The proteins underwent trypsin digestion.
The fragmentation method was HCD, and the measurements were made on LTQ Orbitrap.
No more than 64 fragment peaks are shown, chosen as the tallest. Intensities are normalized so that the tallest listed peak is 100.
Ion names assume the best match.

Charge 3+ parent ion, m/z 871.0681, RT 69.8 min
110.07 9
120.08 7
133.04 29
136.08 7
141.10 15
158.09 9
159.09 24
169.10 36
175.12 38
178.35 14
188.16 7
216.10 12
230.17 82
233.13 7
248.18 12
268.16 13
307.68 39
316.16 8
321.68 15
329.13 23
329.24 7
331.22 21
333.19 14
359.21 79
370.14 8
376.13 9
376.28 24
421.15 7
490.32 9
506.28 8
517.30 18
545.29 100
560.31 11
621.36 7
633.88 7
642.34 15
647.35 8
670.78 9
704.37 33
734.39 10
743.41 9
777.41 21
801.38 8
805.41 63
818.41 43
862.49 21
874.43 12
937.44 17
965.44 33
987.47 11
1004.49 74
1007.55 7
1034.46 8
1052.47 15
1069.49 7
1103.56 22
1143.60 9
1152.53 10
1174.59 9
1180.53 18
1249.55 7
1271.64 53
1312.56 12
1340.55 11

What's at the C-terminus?
That is arginine (R).

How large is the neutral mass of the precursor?
Evaluating 3 × (m/z − 1.00728) gives 2610.182 Da.

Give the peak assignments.
Imm-C(cam)	133.04
Imm-Y	136.08
int. PA-CO	141.10
y1-NH3+	158.09
Imm-W	159.09
int. PA	169.10
y1+	175.12
int. SQ	216.10
whole tag	230.17
int. PAV	268.16
y3-NH3+	316.16
int. C[Carbamidomethyl]PA	329.13
a1+	331.22
y3+	333.19
b1+	359.21
int. C[Carbamidomethyl]SQ	376.13
int. PYC[Carbamidomethyl]	421.15
a2+	517.30
b2+	545.29
y6+	560.31
b3+	642.34
y7+	647.35
y8+	704.37
a4+	777.41
y9-NH3+	801.38
b4+	805.41
y9+	818.41
a5+	937.44
b5+	965.44
y10-NH3+	987.47
y10+	1004.49
b6-H2O+	1034.46
b6+	1052.47
y11+	1103.56
a7+	1152.53
y12+	1174.59
b7+	1180.53
y13+	1271.64
a8+	1312.56
b8+	1340.55

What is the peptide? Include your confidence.
[TMT6plex]-EWPYC[Carbamidomethyl]SQC[Carbamidomethyl]PAVWNGSGAVSAR
Confidence: confident
Alternatives: none in contention

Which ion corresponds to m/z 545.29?
For m/z 545.29, the assignment is b2+: the first 2 residues (EW), charge 1+.

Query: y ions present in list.
y1, y3, y6, y7, y8, y9, y10, y11, y12 and y13.